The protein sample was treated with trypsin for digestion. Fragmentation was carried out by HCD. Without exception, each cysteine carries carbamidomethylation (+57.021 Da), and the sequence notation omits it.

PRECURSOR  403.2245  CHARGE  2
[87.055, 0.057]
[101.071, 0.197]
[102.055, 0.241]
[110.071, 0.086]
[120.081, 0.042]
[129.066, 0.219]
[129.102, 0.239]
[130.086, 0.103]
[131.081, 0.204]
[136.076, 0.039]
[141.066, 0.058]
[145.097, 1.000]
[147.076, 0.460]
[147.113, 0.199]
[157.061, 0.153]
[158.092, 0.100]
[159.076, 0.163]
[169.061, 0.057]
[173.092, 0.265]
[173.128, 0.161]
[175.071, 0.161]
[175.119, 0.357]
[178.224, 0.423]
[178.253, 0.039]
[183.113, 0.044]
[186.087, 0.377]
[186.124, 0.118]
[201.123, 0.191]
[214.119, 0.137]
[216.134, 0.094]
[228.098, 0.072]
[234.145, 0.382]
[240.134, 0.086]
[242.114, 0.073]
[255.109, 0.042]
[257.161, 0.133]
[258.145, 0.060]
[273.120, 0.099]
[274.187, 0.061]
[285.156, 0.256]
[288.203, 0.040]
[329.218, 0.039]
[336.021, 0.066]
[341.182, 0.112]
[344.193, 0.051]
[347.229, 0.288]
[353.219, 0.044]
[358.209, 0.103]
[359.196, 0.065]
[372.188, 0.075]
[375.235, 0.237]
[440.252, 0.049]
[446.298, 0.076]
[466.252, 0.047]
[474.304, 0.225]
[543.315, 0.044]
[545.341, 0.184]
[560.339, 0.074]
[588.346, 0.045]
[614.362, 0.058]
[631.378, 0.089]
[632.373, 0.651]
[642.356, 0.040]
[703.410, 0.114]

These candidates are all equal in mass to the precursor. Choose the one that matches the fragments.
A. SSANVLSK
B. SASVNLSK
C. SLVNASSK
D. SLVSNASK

A, that is, SSANVLSK. A count of matched b and y ions gives 7 for A, 5 for B, 3 for C and 3 for D.

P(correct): 99%
Interpreted peaks: 147.113: y1, 234.145: y2, 347.229: y3, 446.298: y4, 560.339: y5, 631.378: y6, 175.071: b2, 129.102: y1-H2O, 130.086: y1-NH3, 216.134: y2-H2O, 329.218: y3-H2O, 543.315: y5-NH3, 157.061: b2-H2O, 228.098: b3-H2O, 147.076: a2, 255.109: SAN-H2O internal, 273.120: SAN internal, 285.156: ANV internal, 372.188: SANV internal, 87.055: imm(N)